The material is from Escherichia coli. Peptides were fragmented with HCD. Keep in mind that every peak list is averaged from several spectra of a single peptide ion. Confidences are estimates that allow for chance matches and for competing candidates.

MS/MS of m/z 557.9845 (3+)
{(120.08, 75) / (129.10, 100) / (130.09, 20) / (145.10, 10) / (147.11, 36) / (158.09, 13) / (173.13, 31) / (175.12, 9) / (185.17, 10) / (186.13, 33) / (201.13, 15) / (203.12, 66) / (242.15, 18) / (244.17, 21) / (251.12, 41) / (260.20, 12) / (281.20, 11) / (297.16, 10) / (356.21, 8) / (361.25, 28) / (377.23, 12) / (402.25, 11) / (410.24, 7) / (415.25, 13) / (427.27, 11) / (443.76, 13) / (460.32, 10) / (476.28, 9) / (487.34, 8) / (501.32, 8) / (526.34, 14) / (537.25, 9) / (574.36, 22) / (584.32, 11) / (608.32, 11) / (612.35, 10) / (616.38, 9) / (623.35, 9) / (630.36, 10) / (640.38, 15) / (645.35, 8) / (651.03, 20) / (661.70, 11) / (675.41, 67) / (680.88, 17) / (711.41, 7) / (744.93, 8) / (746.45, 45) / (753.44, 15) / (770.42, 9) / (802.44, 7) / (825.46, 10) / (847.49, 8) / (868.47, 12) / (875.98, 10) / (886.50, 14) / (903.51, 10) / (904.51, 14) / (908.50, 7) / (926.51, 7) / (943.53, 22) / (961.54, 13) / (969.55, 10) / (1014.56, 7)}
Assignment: GKLQVNAGGTATNVTLK (99%)
Calculated monoisotopic mass: 1670.9315 Da; Residues whose order the peaks leave open: G1-K2, L3-Q4
Explained peaks: y1-H2O = 129.10 | y1-NH3 = 130.09 | y1 = 147.11 | internal-VT-CO = 173.13 | b2 = 186.13 | internal-VT = 201.13 | internal-LQ = 242.15 | y2 = 260.20 | b3-H2O = 281.20 | b7^2 = 356.21 | y3 = 361.25 | b4-NH3 = 410.24 | y8-H2O^2 = 415.25 | b4 = 427.27 | y9-H2O^2 = 443.76 | y4 = 460.32 | b5 = 526.34 | y5 = 574.36 | y13^2 = 623.35 | b6 = 640.38 | y6 = 675.41 | b7 = 711.41 | y7 = 746.45 | b9 = 825.46 | y8 = 847.49 | y9-H2O = 886.50 | y9 = 904.51 | b10-H2O = 908.50 | b10 = 926.51 | y10-H2O = 943.53 | y10 = 961.54 | y11-H2O = 1014.56